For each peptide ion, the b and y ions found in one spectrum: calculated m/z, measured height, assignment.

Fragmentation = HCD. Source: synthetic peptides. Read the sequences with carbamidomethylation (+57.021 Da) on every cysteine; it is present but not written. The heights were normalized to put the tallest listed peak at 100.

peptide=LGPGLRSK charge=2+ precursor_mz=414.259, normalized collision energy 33
- 329.206 / 100.0 y6²⁺
- 560.352 / 52.0 y5
- 714.426 / 45.0 y7
- 357.716 / 44.0 y7²⁺
- 657.404 / 27.0 y6
- 503.330 / 8.0 y4
- 171.113 / 7.0 b2
- 390.246 / 4.0 y3
- 147.113 / 3.0 y1
- 234.145 / 1.0 y2

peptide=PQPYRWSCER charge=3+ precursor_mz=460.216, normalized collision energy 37
- 577.264 / 100.0 y8²⁺
- 175.119 / 30.0 y1
- 737.304 / 27.0 y5
- 226.119 / 19.0 b2
- 551.224 / 15.0 y4
- 641.293 / 12.0 y9²⁺
- 528.738 / 10.0 y7²⁺
- 464.192 / 5.0 y3
- 447.206 / 3.0 y6²⁺
- 304.162 / 2.0 y2

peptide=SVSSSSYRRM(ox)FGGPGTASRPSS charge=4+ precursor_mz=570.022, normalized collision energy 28
- 697.661 / 100.0 y20³⁺
- 187.108 / 15.0 b2
- 533.268 / 11.0 y5
- 604.305 / 6.0 y6
- 668.650 / 6.0 y19³⁺
- 786.865 / 5.0 b15²⁺
- 709.828 / 4.0 b13²⁺
- 724.680 / 4.0 b21³⁺
- 663.318 / 3.0 b19³⁺
- 837.389 / 3.0 b16²⁺
- 705.353 / 2.0 y7
- 730.683 / 2.0 y21³⁺
- 106.050 / 1.0 y1
- 290.135 / 1.0 y3
- 639.639 / 1.0 y18³⁺
- 762.374 / 1.0 y8

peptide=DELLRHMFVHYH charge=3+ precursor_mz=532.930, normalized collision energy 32
- 156.077 / 100.0 y1
- 245.077 / 18.0 b2
- 676.856 / 14.0 y10²⁺
- 319.140 / 13.0 y2
- 620.314 / 13.0 y9²⁺
- 639.824 / 11.0 b10²⁺
- 764.405 / 11.0 b6
- 702.336 / 10.0 y5
- 1141.582 / 8.0 b9
- 382.706 / 7.0 b6²⁺
- 627.346 / 7.0 b5
- 456.199 / 6.0 y3
- 555.267 / 6.0 y4
- 521.761 / 5.0 b8²⁺
- 448.226 / 4.0 b7²⁺
- 571.295 / 4.0 b9²⁺
- 833.376 / 4.0 y6
- 358.161 / 3.0 b3
- 417.192 / 3.0 y6²⁺
- 563.772 / 3.0 y8²⁺

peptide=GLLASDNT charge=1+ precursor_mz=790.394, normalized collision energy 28
- 284.197 / 100.0 b3
- 355.234 / 93.0 b4
- 507.205 / 82.0 y5
- 620.289 / 69.0 y6
- 436.167 / 63.0 y4
- 557.293 / 62.0 b6
- 442.266 / 53.0 b5
- 671.336 / 50.0 b7
- 733.373 / 23.0 y7
- 234.108 / 16.0 y2

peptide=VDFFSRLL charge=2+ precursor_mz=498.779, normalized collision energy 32
- 782.456 / 100.0 y6
- 635.388 / 78.0 y5
- 897.483 / 73.0 y7
- 488.319 / 65.0 y4
- 215.103 / 36.0 b2
- 362.171 / 6.0 b3
- 401.287 / 5.0 y3
- 391.732 / 4.0 y6²⁺
- 752.373 / 4.0 b6
- 132.102 / 2.0 y1
- 245.186 / 2.0 y2
- 318.197 / 1.0 y5²⁺
- 865.457 / 1.0 b7

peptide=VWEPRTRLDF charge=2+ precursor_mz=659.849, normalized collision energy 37
- 452.754 / 100.0 y7²⁺
- 577.309 / 76.0 b9²⁺
- 286.155 / 61.0 b2
- 463.254 / 32.0 b7²⁺
- 166.086 / 27.0 y1
- 651.346 / 17.0 y5
- 610.315 / 12.0 y9²⁺
- 281.113 / 8.0 y2
- 415.198 / 7.0 b3
- 904.500 / 4.0 y7
- 517.275 / 3.0 y8²⁺
- 668.352 / 3.0 b5
- 1033.542 / 3.0 y8
- 550.298 / 2.0 y4

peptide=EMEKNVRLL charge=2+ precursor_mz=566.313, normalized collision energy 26
- 614.398 / 100.0 y5
- 871.536 / 65.0 y7
- 742.493 / 49.0 y6
- 501.792 / 48.0 y8²⁺
- 500.766 / 43.0 b8²⁺
- 436.272 / 34.0 y7²⁺
- 500.355 / 27.0 y4
- 261.090 / 25.0 b2
- 401.287 / 22.0 y3
- 371.750 / 21.0 y6²⁺
- 390.133 / 15.0 b3
- 444.224 / 15.0 b7²⁺
- 245.186 / 8.0 y2
- 132.102 / 6.0 y1
- 731.339 / 5.0 b6

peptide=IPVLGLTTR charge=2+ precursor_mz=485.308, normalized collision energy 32
- 660.404 / 100.0 y6
- 428.766 / 60.0 y8²⁺
- 547.320 / 54.0 y5
- 759.472 / 46.0 y7
- 856.525 / 26.0 y8
- 310.213 / 18.0 b3
- 211.144 / 16.0 b2
- 377.214 / 5.0 y3
- 490.298 / 5.0 y4
- 175.119 / 3.0 y1
- 423.297 / 2.0 b4
- 480.318 / 2.0 b5

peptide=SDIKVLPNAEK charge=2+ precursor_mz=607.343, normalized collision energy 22
- 506.314 / 100.0 y9²⁺
- 770.441 / 29.0 y7
- 671.372 / 24.0 y6
- 558.288 / 23.0 y5
- 449.771 / 18.0 y8²⁺
- 543.314 / 16.0 b5
- 656.398 / 13.0 b6
- 898.536 / 9.0 y8
- 147.113 / 6.0 y1
- 316.150 / 5.0 b3
- 444.245 / 5.0 b4
- 1067.573 / 5.0 b10
- 276.155 / 3.0 y2
- 347.193 / 2.0 y3
- 563.827 / 2.0 y10²⁺
- 938.531 / 2.0 b9
- 203.066 / 1.0 b2

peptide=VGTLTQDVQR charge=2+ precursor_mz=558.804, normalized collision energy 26
- 746.379 / 100.0 y6
- 645.331 / 40.0 y5
- 258.145 / 26.0 b3
- 859.463 / 25.0 y7
- 517.273 / 20.0 y4
- 1017.532 / 19.0 y9
- 480.759 / 12.0 y8²⁺
- 402.246 / 11.0 y3
- 175.119 / 10.0 y1
- 157.097 / 9.0 b2
- 303.178 / 9.0 y2
- 960.511 / 9.0 y8
- 509.270 / 8.0 y9²⁺
- 371.229 / 6.0 b4
- 373.693 / 6.0 y6²⁺
- 430.235 / 6.0 y7²⁺
- 942.489 / 3.0 b9
- 323.169 / 2.0 y5²⁺
- 600.335 / 2.0 b6
- 715.362 / 2.0 b7

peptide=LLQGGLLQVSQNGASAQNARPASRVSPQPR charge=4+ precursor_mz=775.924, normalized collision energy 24
- 916.153 / 100.0 y27³⁺
- 802.750 / 79.4 y23³⁺
- 840.444 / 64.7 y24³⁺
- 958.840 / 61.8 y28³⁺
- 727.041 / 58.8 y21³⁺
- 760.063 / 50.0 y22³⁺
- 227.175 / 23.5 b2
- 897.146 / 23.5 y26³⁺
- 355.234 / 20.6 b3
- 878.139 / 17.7 y25³⁺
- 582.361 / 14.7 b6
- 695.445 / 11.8 b7
- 698.030 / 11.8 y20³⁺
- 469.277 / 8.8 b5
- 617.330 / 5.9 y18³⁺
- 655.344 / 5.9 y19³⁺
- 823.504 / 5.9 b8
- 922.572 / 5.9 b9
- 412.255 / 2.9 b4